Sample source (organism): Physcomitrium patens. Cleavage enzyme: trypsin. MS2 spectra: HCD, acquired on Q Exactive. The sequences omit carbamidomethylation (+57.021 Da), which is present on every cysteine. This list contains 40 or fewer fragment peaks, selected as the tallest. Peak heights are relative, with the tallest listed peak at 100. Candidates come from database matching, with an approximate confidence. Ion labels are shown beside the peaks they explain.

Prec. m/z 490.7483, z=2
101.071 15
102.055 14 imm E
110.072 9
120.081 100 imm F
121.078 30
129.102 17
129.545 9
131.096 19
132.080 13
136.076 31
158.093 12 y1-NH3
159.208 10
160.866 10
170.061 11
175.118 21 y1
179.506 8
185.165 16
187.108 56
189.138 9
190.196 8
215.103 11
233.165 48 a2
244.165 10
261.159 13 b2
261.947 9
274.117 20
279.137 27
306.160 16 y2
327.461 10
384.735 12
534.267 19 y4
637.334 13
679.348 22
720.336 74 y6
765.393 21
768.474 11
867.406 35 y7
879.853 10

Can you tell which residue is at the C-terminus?
Arginine (R)

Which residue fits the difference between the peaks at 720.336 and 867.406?
The interval measures 147.070 and matches phenylalanine (F), residue mass 147.068.

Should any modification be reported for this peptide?
No modification to report.

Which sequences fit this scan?
LFGEVEMR
Confidence in the match: very strong

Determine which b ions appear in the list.
b2.

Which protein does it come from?
phenylalanine--tRNA ligase (LOC112282148, A0A2K1KJW6), residues 288 to 295.

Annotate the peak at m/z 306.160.
The ion at m/z 306.160 is y2, corresponding to the last 2 residues (MR), charge 1+.

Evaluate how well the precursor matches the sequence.
The calculated m/z equals 490.7471; accordingly, the error equals +2.4 ppm.